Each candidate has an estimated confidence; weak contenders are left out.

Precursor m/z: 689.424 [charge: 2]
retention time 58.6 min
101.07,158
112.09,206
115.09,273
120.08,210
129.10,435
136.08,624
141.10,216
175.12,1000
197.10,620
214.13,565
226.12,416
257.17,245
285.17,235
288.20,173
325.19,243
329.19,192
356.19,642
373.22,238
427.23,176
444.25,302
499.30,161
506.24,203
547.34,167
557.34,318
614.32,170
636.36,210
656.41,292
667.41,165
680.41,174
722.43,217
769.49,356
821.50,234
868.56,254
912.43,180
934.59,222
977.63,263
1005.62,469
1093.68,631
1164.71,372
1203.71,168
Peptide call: GRAPQVLVLAPTR [0.99]
Mods: none; Bonds covered: 9 of 12; From protein: Nucleolar RNA helicase 2 (DDX21, Q9NR30); Location: 258-270; Precursor neutral mass: 1376.833 Da; Residues the ladder does not order: G1-R2, P4-Q5, P11-T12
Peak labels: 101.07 imm(Q), 112.09 imm(R-NH3), 175.12 y(1), 197.10 b(2)-NH3, 214.13 b(2), 226.12 int PQ, 257.17 a(3), 285.17 b(3), 325.19 int PQV, 356.19 y(3)-NH3, 373.22 y(3), 427.23 y(4)-NH3, 444.25 y(4), 547.34 y(10)²⁺, 557.34 y(5), 656.41 y(6), 680.41 precursor-H2O²⁺, 722.43 b(7), 769.49 y(7), 821.50 b(8), 868.56 y(8), 934.59 b(9), 977.63 a(10), 1005.62 b(10), 1093.68 y(10), 1164.71 y(11), 1203.71 b(12)

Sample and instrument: Species in the dataset: Escherichia coli and Homo sapiens. Conditions of this sample: strain: HEK-293; material: cells; method: Q Exactive, data-dependent HCD, unlabeled. enzyme=trypsin. Fragmentation was carried out by HCD.